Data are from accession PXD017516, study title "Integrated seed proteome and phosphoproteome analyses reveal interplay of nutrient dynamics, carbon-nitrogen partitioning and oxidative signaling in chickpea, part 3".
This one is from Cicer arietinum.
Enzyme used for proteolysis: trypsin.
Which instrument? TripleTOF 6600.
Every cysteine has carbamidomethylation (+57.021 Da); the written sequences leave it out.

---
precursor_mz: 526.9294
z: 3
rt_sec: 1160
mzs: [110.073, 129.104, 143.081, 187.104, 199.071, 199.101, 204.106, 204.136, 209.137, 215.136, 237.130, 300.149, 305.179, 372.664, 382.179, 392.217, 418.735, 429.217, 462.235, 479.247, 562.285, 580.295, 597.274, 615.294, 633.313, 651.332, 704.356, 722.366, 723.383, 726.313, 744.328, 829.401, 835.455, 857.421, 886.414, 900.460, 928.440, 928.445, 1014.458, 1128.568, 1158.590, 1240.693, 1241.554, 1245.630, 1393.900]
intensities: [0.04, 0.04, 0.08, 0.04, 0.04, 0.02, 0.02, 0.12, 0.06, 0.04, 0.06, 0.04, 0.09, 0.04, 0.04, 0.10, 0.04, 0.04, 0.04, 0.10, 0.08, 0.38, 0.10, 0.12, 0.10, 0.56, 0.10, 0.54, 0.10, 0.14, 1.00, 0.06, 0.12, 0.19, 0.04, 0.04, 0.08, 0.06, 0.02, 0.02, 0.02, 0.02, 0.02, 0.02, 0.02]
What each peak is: 204.136 = y2 +GK, 305.179 = y3 +T, 392.217 = y4 +S, 479.247 = y5 +S, 580.295 = y6 +T, 651.332 = y7 +A, 722.366 = y8 +A, 835.455 = y9 +I, 615.294 = b6, 744.328 = b7 +E, 372.664 = b7++, 857.421 = b8 +I, 429.217 = b8++, 928.445 = b9 +A, 129.104 = y1-H2O, 562.285 = y6-H2O, 633.313 = y7-H2O, 704.356 = y8-H2O, 597.274 = b6-H2O, 726.313 = b7-H2O, 209.137 = a2, 900.460 = a9, 143.081 = int(AA), 110.073 = immonium H
Call: HVYGASEIAATSSTGK
Assignment confidence: 0.99
Also possible: none
Molecular formula: C67H107N19O25 | Calculated monoisotopic mass: 1577.7686 Da | Bond coverage: 9 of 15 | Species: Cicer arietinum | Residues whose order the peaks leave open: H1-S6, G15-K16